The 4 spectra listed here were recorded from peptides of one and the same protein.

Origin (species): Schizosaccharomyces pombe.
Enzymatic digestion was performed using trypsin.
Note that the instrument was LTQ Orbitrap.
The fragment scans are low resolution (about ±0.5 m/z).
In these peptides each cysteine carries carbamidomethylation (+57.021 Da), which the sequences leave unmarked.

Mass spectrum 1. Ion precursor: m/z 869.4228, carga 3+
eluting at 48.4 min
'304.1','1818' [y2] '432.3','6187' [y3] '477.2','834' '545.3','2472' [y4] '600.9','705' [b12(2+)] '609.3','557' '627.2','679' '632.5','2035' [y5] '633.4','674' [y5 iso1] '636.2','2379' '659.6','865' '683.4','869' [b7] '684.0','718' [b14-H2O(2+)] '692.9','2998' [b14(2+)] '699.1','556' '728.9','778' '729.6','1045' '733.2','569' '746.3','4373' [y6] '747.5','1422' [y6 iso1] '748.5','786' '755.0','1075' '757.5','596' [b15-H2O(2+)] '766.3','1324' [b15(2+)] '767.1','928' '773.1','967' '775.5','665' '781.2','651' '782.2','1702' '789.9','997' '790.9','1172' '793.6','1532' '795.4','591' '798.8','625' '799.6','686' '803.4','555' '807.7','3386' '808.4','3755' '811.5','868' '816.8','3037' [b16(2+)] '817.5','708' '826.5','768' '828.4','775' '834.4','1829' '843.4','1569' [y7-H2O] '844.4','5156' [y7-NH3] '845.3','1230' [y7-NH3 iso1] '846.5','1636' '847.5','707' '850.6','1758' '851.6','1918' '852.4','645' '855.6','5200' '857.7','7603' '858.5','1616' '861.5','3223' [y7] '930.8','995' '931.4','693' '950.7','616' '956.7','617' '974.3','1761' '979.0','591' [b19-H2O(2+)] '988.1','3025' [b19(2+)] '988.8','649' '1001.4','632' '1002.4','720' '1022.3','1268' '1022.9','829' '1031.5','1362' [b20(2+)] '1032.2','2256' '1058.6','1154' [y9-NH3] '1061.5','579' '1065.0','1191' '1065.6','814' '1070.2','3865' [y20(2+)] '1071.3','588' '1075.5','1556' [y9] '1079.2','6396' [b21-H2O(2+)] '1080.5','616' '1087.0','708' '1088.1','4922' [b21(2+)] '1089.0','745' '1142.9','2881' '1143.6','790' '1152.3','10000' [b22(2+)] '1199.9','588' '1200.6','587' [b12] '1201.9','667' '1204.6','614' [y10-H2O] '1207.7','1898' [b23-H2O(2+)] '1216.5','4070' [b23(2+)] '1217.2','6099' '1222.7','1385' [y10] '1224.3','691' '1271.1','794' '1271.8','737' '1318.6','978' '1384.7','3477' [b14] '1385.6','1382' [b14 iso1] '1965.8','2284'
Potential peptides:
* HGICGSASSLTEAIFTLDNSIQER 99%

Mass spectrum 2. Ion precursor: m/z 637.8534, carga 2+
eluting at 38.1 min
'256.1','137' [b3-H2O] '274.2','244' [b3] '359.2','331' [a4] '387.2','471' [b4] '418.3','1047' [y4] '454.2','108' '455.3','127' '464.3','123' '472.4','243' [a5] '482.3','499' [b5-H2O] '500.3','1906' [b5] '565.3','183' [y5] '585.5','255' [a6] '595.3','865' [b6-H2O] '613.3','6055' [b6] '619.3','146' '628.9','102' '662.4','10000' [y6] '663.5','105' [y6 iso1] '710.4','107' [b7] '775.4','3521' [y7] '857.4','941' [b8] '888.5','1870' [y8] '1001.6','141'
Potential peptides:
* ASDILIPFPSSK 99%

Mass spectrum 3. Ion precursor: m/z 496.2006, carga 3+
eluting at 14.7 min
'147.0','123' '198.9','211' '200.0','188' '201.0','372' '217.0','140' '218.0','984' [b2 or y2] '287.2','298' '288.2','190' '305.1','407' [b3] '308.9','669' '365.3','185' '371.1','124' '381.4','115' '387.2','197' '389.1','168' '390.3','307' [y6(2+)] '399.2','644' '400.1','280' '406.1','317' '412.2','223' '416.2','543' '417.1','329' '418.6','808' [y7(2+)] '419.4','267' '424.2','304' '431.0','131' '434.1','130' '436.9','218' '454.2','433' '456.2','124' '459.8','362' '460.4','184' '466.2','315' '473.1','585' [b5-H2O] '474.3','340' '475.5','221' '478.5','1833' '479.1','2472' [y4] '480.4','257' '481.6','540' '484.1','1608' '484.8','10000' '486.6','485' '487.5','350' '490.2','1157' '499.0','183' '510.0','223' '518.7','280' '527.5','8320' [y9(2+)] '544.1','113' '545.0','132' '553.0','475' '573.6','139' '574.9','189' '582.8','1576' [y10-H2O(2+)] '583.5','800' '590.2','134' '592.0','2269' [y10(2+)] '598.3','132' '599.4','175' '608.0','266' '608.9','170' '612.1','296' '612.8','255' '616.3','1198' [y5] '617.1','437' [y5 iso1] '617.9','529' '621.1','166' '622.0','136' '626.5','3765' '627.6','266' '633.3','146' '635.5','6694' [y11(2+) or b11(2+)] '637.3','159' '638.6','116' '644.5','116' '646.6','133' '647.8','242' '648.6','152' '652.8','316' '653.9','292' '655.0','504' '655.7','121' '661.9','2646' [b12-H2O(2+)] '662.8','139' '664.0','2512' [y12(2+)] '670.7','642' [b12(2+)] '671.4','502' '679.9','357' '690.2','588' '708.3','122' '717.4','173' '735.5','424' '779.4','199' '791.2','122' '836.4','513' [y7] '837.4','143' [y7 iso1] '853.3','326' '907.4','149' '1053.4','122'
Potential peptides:
* CGSEGCGYHNFAK 99%

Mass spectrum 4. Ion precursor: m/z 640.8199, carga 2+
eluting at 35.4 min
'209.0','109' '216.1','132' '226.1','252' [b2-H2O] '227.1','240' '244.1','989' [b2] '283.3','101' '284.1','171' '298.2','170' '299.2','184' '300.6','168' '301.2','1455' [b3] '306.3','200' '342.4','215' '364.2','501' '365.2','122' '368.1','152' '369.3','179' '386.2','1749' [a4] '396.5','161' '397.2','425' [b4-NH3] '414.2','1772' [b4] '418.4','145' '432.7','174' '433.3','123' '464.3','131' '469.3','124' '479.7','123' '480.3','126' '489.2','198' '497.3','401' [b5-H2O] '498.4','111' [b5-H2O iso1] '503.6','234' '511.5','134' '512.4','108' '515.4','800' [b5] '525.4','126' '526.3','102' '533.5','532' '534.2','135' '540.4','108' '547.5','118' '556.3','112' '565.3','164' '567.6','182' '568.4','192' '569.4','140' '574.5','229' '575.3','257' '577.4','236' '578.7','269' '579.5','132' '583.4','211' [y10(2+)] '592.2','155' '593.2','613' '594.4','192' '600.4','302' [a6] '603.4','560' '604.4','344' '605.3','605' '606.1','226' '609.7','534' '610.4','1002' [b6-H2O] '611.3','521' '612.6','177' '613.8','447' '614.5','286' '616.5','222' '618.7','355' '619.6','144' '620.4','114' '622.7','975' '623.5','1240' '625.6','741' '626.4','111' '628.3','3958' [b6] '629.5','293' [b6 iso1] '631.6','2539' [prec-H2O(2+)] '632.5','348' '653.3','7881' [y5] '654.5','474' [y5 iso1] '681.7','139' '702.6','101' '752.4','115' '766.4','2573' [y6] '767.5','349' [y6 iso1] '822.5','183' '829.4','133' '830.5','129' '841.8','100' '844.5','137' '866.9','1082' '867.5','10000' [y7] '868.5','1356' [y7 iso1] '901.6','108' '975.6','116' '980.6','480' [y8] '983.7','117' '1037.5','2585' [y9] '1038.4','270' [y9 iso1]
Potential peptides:
* DQGITLPSYMR 99%

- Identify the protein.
  RNA-binding protein involved in heterochromatin assembly dri1 (dri1, O13801).

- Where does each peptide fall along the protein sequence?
  HGICGSASSLTEAIFTLDNSIQER (63-86), DQGITLPSYMR (114-124), ASDILIPFPSSK (320-331), CGSEGCGYHNFAK (443-455).

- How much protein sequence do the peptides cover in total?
  60 of 596 residues; coverage 10%.